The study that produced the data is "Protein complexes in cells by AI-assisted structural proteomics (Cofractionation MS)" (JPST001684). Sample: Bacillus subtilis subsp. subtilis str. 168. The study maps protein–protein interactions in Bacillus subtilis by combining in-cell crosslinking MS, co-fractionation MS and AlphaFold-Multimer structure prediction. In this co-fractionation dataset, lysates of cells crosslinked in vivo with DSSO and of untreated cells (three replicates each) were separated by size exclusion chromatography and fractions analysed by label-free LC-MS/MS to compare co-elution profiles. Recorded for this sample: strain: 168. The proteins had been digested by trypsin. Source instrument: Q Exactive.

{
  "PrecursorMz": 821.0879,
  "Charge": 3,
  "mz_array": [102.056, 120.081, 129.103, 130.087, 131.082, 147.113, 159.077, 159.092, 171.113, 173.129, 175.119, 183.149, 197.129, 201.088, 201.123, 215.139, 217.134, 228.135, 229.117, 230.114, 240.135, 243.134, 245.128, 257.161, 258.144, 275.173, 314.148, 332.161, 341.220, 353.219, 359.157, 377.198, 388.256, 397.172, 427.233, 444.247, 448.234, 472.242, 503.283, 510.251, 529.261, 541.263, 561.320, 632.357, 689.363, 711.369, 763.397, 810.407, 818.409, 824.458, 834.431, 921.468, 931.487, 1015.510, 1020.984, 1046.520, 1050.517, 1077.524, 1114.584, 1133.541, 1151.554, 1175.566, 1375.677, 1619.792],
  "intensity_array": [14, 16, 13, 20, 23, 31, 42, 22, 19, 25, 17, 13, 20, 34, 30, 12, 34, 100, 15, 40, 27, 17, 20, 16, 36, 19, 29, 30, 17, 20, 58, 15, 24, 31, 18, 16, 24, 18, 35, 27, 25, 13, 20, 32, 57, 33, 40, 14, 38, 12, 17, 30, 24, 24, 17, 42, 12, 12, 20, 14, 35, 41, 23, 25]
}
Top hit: SAAEIGISLPFSIEDLEWDLQK (99%)
Modifications: none
Monoisotopic mass: 2460.2424 Da
Bond coverage: 16 of 21
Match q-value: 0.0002
Protein: D-alanine aminotransferase (dat, O07597)
Position in protein: 54-75
Taxon: Bacillus subtilis
Observed mass: 2460.242 Da
Order not shown by the fragments: S1-A2, I7-L9, P10-F11, S12-I13
Explained peaks:
102.056,Imm-E
120.081,Imm-F
129.103,y1-H2O
130.087,y1-NH3
131.082,a2
147.113,y1
159.077,b2
159.092,Imm-W
171.113,int IG
173.129,int IS-CO
201.088,int AE
201.123,int IS
215.139,int EI-CO
217.134,int PF-CO
229.117,int DL
230.114,b3
243.134,int EI
245.128,int PF
257.161,y2-H2O
258.144,y2-NH3
275.173,y2
314.148,int PFS-H2O
332.161,int PFS
359.157,b4
388.256,y3
444.247,a5
472.242,b5
503.283,y4
529.261,b6
689.363,y5
711.369,b8-H2O
810.407,y13++
818.409,y6
824.458,b9-H2O
931.487,y7
1046.520,y8
1175.566,y9
1375.677,y11
1619.792,y13